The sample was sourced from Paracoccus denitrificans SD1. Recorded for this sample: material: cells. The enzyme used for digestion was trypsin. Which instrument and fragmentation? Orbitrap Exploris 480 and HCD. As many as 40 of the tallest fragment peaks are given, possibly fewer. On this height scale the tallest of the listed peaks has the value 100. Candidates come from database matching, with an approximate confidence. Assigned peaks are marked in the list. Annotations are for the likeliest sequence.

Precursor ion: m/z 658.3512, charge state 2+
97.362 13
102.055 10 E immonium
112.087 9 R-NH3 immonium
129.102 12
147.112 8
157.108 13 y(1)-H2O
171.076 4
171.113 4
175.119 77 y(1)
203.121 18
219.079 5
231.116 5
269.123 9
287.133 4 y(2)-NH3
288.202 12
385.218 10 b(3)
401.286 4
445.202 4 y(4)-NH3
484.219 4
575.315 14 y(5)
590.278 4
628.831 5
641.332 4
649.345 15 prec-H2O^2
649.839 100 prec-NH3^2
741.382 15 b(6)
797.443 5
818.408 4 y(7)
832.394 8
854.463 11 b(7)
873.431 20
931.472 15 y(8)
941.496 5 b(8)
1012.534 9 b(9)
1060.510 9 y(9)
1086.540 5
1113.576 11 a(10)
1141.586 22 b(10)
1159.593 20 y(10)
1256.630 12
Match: RVEINELSAER, 0.99
PTMs: none
Calculated mass: 1314.6892 Da
Precursor error: -1.0 ppm
Share of listed intensity explained: 70%
Bonds covered: 9 of 10
Protein's organism: Paracoccus denitrificans
Precursor neutral mass: 1314.688 Da